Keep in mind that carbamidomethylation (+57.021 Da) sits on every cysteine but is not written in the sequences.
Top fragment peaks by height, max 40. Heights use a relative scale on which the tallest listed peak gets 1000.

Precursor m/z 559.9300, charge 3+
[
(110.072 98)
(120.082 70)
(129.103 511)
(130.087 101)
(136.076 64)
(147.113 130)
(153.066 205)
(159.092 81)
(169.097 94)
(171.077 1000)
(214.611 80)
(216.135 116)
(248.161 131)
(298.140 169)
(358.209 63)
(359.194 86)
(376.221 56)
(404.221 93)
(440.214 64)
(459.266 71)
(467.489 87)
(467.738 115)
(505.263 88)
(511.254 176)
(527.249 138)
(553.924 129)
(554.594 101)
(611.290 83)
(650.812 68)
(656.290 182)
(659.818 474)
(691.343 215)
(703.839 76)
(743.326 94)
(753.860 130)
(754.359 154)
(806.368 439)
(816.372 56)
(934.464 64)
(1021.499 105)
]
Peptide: [Acetyl]-ETSPAESKDWEQTK
Certainty: secure, 99%
Theoretical neutral mass: 1676.7530 Da
Bond coverage: 11 of 13
Protein: Calreticulin-3 (CALR3, Q96L12)
Location: 208-221
Precursor neutral mass: 1676.768 Da
Residues whose order the peaks leave open: T2-S3, A5-E6
Peak assignments: y1 +K (147.113) | y2 +T (248.161) | y3 +Q (376.221) | y4 +E (505.263) | y5 +W (691.343) | y6 +D (806.368) | y7 +K (934.464) | y7(2+) (467.738) | y8 +S (1021.499) | y8(2+) (511.254) | y10(2+) +AE (611.290) | y11(2+) +P (659.818) | y11(3+) (440.214) | y13(2+) +TS (753.860) | y1-H2O (129.103) | y1-NH3 (130.087) | y3-H2O (358.209) | y3-NH3 (359.194) | y11-H2O(2+) (650.812) | parent-H2O(3+) (553.924) | int PA (169.097) | int SK (216.135) | int PAE (298.140) | W immonium (159.092) | y13(2+)+i (754.359)

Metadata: Sample origin: Homo sapiens. Digestion: trypsin. Fragment ions were generated by HCD.